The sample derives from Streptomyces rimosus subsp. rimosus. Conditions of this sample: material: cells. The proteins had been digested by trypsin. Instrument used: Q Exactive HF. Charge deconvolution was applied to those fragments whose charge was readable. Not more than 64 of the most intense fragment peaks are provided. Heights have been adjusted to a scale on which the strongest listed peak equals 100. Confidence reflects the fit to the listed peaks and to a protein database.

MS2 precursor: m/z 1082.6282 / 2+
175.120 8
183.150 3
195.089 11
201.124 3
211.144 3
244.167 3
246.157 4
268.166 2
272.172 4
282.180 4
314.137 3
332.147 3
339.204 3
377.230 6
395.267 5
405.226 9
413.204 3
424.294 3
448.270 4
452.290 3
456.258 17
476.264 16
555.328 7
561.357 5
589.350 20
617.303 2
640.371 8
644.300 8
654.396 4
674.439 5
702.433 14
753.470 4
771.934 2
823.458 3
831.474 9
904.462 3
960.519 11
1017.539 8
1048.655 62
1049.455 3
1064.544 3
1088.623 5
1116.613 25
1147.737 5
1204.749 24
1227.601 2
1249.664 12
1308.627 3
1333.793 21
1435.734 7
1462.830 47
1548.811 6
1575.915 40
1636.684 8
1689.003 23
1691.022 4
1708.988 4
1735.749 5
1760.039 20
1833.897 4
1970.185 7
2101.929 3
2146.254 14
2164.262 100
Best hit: HGPIALIEEGVPVVVVVPSPR [secure]
Modifications: none | Chemical formula: C100H166N26O27 | Error: +0.1 ppm | Bond coverage: 15 of 20 | Observed mass: 2163.242 Da | Residues whose order the peaks leave open: H1-G2, P3-I4, P12-V14, P18-S19
Interpreted peaks:
y1: 175.120
y2: 272.172
y4: 456.258
y5: 555.328
y6: 654.396
y7: 753.470
y10: 1048.655
y12: 1204.749
y13: 1333.793
y14: 1462.830
y15: 1575.915
y16: 1689.003
y17: 1760.039
y19: 1970.185
b2: 195.089
b4: 405.226
b5: 476.264
b6: 589.350
b7: 702.433
b8: 831.474
b9: 960.519
b10: 1017.539
b11: 1116.613
a4: 377.230
a5: 448.270
a6: 561.357
a7: 674.439
prec: 2164.262
PI-CO internal: 183.150
PI internal: 211.144
GPI internal: 268.166
PIA internal: 282.180
GPIA internal: 339.204
PIAL internal: 395.267